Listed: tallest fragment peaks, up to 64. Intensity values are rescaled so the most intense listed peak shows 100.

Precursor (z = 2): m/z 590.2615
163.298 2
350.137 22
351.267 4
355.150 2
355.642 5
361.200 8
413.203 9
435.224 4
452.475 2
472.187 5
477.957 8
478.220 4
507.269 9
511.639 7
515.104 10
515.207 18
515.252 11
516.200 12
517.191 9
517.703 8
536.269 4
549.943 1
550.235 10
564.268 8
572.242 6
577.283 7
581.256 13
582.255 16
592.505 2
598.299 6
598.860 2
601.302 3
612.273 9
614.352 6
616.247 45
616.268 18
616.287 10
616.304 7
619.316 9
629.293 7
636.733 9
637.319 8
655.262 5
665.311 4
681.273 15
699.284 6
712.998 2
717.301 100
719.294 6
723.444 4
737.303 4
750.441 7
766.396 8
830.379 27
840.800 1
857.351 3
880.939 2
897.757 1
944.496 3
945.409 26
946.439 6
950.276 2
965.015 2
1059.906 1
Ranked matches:
1. SFDLTTPY[Phospho]R - 0.99
Chemical formula: C50H75N12O19P
Share of listed intensity explained: 47%
From protein: Arf-GAP with Rho-GAP domain, ANK repeat and PH domain-containing protein 1 (ARAP1, Q96P48)
Position in protein: 497-505
Precursor neutral mass: 1178.508 Da
Annotation:
b3	350.137
y3	515.207
a5	536.269
b5	564.268
p-H2O²⁺	581.256
y4	616.247
a6	637.319
b6	665.311
y5-H2O	699.284
y5	717.301
y6	830.379
y7	945.409

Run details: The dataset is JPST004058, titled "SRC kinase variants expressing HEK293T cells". The sample material stems from Homo sapiens. Recorded for this sample: strain: HEK293T; material: cell lysate; extract: TiO2 phosphopeptide enrichment. The proteins had been digested by trypsin.